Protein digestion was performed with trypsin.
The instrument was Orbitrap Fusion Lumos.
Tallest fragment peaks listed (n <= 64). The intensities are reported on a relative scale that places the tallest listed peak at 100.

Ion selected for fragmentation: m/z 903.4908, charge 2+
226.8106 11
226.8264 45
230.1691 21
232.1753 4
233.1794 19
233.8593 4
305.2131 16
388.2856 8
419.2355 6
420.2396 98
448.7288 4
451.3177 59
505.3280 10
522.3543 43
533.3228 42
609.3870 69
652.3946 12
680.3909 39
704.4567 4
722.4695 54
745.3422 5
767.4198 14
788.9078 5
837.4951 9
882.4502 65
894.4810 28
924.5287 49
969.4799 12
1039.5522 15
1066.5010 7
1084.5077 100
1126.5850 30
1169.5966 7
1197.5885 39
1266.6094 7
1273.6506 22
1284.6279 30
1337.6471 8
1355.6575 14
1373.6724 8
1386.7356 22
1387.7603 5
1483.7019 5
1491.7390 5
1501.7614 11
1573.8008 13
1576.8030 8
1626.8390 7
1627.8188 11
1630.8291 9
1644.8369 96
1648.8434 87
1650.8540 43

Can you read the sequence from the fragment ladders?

The precursor at m/z 903.4908 with charge 2+ has a neutral mass of 1804.967 Da.

Reading from the C-terminal end, the y series starts at water plus a proton (19.018):
y1 451.3177: +432.2999 = K(+304.21)
y2 522.3543: +71.0366 = A
y3 609.3870: +87.0327 = S
y4 722.4695: +113.0825 = L/I
y5 837.4951: +115.0256 = D
y6 924.5287: +87.0336 = S
y7 1039.5522: +115.0235 = D
y8 1126.5850: +87.0328 = S
y9 1273.6506: +147.0656 = F
y10 1386.7356: +113.0850 = L/I
Difference between MH+ and the last y ion: 419.24 = D with the terminal +304.21

The b series goes from the N-terminus, and its starting value is a proton (1.007):
b1 420.2396: +419.2323 = D with the terminal +304.21
b2 533.3228: +113.0832 = L/I
b3 680.3909: +147.0681 = F
b4 767.4198: +87.0289 = S
b5 882.4502: +115.0304 = D
b6 969.4799: +87.0297 = S
b7 1084.5077: +115.0278 = D
b8 1197.5885: +113.0808 = L/I
b9 1284.6279: +87.0394 = S
b10 1355.6575: +71.0296 = A
Between the last b ion and the whole peptide (MH+ - H2O): 432.31 = K(+304.21)

The peptide (+304.21)-DIFSDSDISAK(+304.21) is the match, with a theoretical mass of 1804.970 Da. The masses do not tell L from I, so that choice is not read from the ladders.

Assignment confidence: 0.99
Labelled peaks:
- 451.3177: y1
- 522.3543: y2
- 609.3870: y3
- 722.4695: y4
- 837.4951: y5
- 924.5287: y6
- 1039.5522: y7
- 1126.5850: y8
- 1273.6506: y9
- 1386.7356: y10
- 420.2396: b1
- 533.3228: b2
- 680.3909: b3
- 767.4198: b4
- 882.4502: b5
- 969.4799: b6
- 1084.5077: b7
- 1197.5885: b8
- 1284.6279: b9
- 1355.6575: b10
- 704.4567: y4-H2O
- 1066.5010: b7-H2O
- 1266.6094: b9-H2O
- 1337.6471: b10-H2O
- 505.3280: a2
- 652.3946: a3
- 1169.5966: a8
- 894.4810: precursor-H2O(2+)
- 305.2131: intact tag